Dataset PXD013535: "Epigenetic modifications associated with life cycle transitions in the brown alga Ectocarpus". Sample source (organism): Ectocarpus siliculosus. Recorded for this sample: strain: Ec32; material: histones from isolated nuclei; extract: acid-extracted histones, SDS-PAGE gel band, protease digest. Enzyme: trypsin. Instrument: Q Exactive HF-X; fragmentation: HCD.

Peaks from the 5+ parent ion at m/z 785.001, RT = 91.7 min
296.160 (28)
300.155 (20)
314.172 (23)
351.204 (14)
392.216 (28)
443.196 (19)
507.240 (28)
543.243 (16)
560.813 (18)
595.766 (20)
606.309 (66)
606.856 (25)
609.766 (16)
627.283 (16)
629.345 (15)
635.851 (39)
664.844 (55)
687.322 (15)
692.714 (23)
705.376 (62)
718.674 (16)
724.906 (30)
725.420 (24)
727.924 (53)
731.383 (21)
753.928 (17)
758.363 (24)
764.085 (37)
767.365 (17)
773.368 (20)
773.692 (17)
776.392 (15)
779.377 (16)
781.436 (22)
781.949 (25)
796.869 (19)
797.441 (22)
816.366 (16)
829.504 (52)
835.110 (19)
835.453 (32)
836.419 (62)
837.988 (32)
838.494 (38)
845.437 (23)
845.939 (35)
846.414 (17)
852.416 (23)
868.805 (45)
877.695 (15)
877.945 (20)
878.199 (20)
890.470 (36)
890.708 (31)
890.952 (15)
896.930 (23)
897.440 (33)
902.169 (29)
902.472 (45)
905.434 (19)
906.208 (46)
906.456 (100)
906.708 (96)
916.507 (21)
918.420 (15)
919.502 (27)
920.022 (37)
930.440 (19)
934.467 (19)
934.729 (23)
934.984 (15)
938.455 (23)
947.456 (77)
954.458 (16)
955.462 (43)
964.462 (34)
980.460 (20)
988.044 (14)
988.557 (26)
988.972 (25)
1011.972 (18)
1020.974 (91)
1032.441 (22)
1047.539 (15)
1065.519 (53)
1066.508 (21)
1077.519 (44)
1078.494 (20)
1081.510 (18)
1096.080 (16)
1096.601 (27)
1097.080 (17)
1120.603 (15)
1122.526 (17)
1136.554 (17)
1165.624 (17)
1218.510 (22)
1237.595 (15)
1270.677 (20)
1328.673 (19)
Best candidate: DAINEAM[+15.9949]RDWVTNVVDTHYLIGSAIGPHPFPTIVR
Est. probability: 0.90
Modified residues: oxidation on M7; Formula: C176H270N48O52S; Monoisotopic mass: 3919.9679 Da; Matched intensity: 18%; Cleavages seen: 16 of 34; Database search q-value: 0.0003; Organism: Ectocarpus siliculosus; Order taken from the database: D1-I3, N4-E5, A6-D9, N13-V14, G22-I25, G26-H28, P29-R35
Matched peaks:
829.504,y7
560.813,y10²⁺
724.906,y14²⁺
781.436,y15²⁺
837.988,y16²⁺
919.502,y17²⁺
988.044,y18²⁺
692.714,y19³⁺
1096.080,y20²⁺
764.085,y21³⁺
835.110,y23³⁺
868.805,y24³⁺
300.155,b3
543.243,b5
1032.441,b9
1218.510,b10
609.766,b10²⁺
816.366,b14²⁺
934.467,b25³⁺
838.494,y16²⁺ 13C
Probably co-isolated: EALM[+15.9949]TTVHAM[+15.9949]TATQMVVDGTSK (3+), giving b3 314.172, y4 392.216, y5 507.240, y6 606.309, y7 705.376, y8 836.419, y10 1065.519, y11 1136.554